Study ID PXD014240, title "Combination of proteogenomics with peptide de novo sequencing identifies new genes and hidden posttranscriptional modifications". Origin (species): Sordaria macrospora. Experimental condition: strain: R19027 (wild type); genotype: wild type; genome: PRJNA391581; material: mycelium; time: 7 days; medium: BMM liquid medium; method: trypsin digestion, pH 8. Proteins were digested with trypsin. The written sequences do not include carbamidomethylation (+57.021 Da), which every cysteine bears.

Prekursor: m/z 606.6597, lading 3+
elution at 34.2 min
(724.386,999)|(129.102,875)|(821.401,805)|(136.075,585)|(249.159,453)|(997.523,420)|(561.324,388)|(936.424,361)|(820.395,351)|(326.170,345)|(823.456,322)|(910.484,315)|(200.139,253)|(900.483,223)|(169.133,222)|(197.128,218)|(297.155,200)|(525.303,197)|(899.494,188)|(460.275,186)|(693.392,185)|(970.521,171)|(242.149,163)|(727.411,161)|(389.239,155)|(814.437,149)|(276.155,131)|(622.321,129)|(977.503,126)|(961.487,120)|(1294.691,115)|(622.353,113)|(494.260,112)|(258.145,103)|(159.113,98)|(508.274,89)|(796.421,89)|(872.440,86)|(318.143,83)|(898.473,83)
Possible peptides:
1. AKPVEPAQSSVYTALEK, 99%
Chemical formula: C81H132N20O27
Monoisotopic mass: 1816.9571 Da
Mass error: +0.1 ppm
Intensity explained: 64%
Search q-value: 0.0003
Taxon: Sordaria macrospora
Precursor neutral mass: 1816.957 Da
Order not fixed by the main ion series: A1-K2, P3-E5, E16-K17
Peak identities:
129.10  y1-H2O
136.08  imm(Y)
169.13  int PV-CO
197.13  int PV
200.14  b2
258.15  y2-H2O
276.16  y2
297.16  int PAQ
326.17  int PVE
389.24  y3
460.28  y4
494.26  int PVEPA
508.27  b5-NH3
525.30  b5
561.32  y5
622.32  int PVEPAQ
622.35  b6
693.39  b7
724.39  y6
823.46  y7
910.48  y8
977.50  b10-H2O
997.52  y9